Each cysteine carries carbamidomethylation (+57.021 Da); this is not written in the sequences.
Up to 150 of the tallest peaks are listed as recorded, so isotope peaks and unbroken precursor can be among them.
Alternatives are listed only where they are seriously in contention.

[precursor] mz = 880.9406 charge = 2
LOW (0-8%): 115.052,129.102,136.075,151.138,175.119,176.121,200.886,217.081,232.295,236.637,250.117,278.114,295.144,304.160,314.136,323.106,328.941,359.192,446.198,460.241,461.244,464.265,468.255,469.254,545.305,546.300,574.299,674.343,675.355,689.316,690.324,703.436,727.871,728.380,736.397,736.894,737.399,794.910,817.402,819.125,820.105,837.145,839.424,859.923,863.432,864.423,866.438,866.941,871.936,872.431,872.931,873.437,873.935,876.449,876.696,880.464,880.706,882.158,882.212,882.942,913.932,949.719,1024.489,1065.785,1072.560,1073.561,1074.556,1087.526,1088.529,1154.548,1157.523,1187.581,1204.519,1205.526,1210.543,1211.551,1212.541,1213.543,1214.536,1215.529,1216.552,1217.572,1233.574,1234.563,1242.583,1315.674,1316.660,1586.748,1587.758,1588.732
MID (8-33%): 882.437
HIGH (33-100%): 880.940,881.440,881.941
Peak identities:
- y(1) +R, 175.12
- y(2) +E, 304.16
- y(4) +QI, 545.31
- y(5) +E, 674.34
- y(9), 1072.56
- y(10) +D, 1187.58
- y(11) +K, 1315.67
- y(12)++ +R, 736.40
- b(4), 446.20
- b(5) +K, 574.30
- b(6) +D, 689.32
- b(10), 1087.53
- b(11) +E, 1216.55
- b(14) +QIE, 1586.75
- y(12)-NH3++, 727.87
- a(5), 546.30
- precursor-H2O++, 871.94
- precursor-NH3++, 872.43
- precursor++, 880.94
- y(1) 13C, 176.12
- b(6) 13C, 690.32
- y(12)-NH3++ 13C, 728.38
- y(12)++ 13C, 736.89
- y(12)++ 13C2, 737.40
- precursor-NH3++ 13C, 872.93
- precursor-NH3++ 13C2, 873.44
- precursor-NH3++ 13C3, 873.94
- precursor++ 13C, 881.44
- precursor++ 13C2, 881.94
- precursor++ 13C3, 882.44
- y(9) 13C, 1073.56
- y(9) 13C2, 1074.56
- b(10) 13C, 1088.53
- b(14) 13C, 1587.76
Call: SSDRKDGVLEEQIER
ID confidence: firm, 99%
Modified residues: none | Elemental formula: C71H121N23O29 | Precursor mass error: -1.9 ppm | Backbone bonds with an ion: 8 of 14 | Protein match: Nuclear cap-binding protein subunit 1 (NCBP1, Q09161) | Residues: 680-694 | Taxon: Homo sapiens | Measured neutral mass: 1759.867 Da

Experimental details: The sample was taken from Homo sapiens. The sample: extract: whole proteome; method: triplex SILAC (light/medium/heavy), basic reversed-phase fractionation, Q Exactive; silac mix: light lenalidomide 1 uM, medium lenalidomide 10 uM, heavy DMSO; fraction: 06. Proteolysis was carried out with trypsin. Dissociation method: HCD.